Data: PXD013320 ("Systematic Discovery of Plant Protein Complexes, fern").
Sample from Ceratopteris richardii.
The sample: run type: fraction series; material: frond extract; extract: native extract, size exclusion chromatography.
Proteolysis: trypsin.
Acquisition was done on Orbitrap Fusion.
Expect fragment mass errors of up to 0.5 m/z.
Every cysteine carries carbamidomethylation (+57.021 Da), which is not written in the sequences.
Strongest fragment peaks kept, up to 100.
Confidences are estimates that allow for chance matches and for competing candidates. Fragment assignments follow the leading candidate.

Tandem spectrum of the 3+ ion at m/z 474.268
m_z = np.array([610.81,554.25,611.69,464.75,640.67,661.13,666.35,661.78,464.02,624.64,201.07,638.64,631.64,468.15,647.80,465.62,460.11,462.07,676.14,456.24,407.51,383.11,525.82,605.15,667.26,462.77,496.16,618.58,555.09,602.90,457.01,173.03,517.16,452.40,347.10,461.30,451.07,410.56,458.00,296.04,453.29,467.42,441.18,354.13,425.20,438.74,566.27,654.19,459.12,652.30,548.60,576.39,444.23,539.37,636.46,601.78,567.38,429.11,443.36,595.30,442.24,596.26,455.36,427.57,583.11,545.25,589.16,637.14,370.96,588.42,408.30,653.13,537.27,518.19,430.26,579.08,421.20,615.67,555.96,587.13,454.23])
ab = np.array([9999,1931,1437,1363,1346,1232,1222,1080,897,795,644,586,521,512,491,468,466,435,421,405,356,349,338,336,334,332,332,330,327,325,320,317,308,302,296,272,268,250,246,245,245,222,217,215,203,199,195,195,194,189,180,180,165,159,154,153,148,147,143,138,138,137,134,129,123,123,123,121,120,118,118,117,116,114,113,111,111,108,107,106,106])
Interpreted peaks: 173.03 a(2)+, 201.07 b(2)+, 347.10 y(3)+, 460.11 y(4)+, 517.16 y(5)+, 518.19 y(5)+ iso1, 554.25 y(11)++, 605.15 b(6)+, 610.81 y(12)++, 661.13 y(13)++
ID: VTLGPHGELGLTAR
Assignment confidence: 0.99
Could also be: none
Modified residues: none
Molecular formula: C62H105N19O19
Calculated mass: 1419.7834 Da
Intensity explained: 41%
Backbone bonds with an ion: 7 of 13
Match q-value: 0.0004
Protein: glucose-6-phosphate 1-epimerase (KP509_29G016800, A0A8T2R6N2)
Species: Ceratopteris richardii
Measured neutral mass: 1419.782 Da
Residues the ladder does not order: G4-H6, G7-L9, T12-R14